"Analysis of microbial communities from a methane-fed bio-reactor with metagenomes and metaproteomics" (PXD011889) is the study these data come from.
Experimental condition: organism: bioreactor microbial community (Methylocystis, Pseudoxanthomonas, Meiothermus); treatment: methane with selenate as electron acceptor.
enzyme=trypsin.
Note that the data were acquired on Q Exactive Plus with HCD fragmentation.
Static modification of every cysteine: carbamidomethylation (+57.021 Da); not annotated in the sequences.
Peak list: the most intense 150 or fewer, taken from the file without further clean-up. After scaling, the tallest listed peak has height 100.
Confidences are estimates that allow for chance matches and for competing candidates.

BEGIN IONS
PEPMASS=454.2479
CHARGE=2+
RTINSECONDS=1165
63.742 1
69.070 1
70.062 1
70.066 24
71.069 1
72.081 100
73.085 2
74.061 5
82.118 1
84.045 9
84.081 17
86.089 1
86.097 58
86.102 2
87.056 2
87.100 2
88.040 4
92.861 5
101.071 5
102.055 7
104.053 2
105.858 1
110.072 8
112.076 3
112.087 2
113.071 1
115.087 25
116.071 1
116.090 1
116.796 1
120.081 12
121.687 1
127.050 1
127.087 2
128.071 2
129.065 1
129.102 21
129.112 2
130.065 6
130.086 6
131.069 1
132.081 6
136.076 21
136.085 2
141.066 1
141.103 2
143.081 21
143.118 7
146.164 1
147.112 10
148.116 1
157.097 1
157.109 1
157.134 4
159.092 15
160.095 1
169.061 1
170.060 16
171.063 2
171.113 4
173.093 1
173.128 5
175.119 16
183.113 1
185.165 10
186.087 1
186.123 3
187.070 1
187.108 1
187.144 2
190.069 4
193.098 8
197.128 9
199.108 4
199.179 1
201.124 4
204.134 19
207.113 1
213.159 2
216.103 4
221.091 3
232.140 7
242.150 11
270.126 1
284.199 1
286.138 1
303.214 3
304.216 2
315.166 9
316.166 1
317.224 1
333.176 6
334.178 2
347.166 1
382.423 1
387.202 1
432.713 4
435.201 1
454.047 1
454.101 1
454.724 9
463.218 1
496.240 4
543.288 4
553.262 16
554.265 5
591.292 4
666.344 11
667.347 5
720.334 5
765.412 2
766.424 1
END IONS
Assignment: AAVLGYEGK - high
Chemical formula: C41H66N10O13; Calculated monoisotopic mass: 906.4811 Da; Error: +0.2 ppm; Matched intensity: 63%; Backbone bonds with an ion: 7 of 8
Assigned peaks: 72.081 immonium V, 86.097 immonium L/I, 115.087 a2, 129.102 y1-H2O, 136.076 immonium Y, 143.081 b2, 204.134 y2, 84.081 immonium K-NH3, 553.262 y5, 242.150 b3, 666.344 y6, 185.165 VL-CO internal, 147.112 y1, 315.166 y3-H2O, 84.045 immonium E-H2O, 193.098 GY-CO internal, 102.055 immonium E, 143.118 AV-CO internal, 333.176 y3, 130.086 y1-NH3, 554.265 y5 iso1, 667.347 y6 iso1, 171.113 AV internal, 496.240 y4, 186.123 y2-H2O, 221.091 GY internal, 765.412 y7, 213.159 VL internal, 73.085 immonium V iso1, 334.178 LGY internal, 87.100 immonium L/I iso1, 463.218 LGYE internal, 187.108 y2-NH3, 187.070 EG internal, 284.199 AVL internal, 169.061 EG-H2O internal, 116.090 a2 iso1, 148.116 y1 iso1